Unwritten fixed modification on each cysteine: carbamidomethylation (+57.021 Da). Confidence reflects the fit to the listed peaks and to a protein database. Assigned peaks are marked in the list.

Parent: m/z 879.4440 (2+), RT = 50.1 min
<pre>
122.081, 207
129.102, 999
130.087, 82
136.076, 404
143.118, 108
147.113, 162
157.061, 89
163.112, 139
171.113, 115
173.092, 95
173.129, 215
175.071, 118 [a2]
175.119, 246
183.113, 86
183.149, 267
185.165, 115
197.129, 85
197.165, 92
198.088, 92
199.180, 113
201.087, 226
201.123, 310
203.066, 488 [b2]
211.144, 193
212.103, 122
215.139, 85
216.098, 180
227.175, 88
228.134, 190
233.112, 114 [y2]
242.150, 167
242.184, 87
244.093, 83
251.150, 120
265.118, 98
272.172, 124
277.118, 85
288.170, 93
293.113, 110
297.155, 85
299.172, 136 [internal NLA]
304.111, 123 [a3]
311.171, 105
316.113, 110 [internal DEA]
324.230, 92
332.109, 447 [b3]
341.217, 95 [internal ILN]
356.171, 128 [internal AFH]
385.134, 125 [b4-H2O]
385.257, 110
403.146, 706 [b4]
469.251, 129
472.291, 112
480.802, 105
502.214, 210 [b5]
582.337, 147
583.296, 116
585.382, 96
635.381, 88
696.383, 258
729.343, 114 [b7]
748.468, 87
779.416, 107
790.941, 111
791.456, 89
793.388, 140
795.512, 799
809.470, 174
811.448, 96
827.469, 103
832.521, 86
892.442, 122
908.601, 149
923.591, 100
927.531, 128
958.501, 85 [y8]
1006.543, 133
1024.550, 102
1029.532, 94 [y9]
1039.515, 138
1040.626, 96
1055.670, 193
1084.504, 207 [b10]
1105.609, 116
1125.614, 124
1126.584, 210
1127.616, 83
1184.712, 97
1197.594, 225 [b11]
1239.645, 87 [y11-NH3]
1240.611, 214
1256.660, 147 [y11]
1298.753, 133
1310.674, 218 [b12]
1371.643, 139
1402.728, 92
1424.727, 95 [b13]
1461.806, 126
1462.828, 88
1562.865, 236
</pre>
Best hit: SDEAVNLAFHILNTVD
Chance of being right: 0.99
Chemical formula: C77H120N20O27 | Calculated mass: 1756.8632 Da | Error: +5.8 ppm | Matched intensity: 25% | Neutral mass: 1756.873 Da | Peptide ends: one end was not made by the enzyme | Order not shown by the fragments: S1-D2, N6-L7, F9-H10, V15-D16

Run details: Sample origin: Pocillopora acuta. Recorded for this sample: material: whole larvae (pool of 10); time: stage 4 settler. Proteins were digested with trypsin. The instrument in this experiment was Q Exactive HF; ions were fragmented by HCD.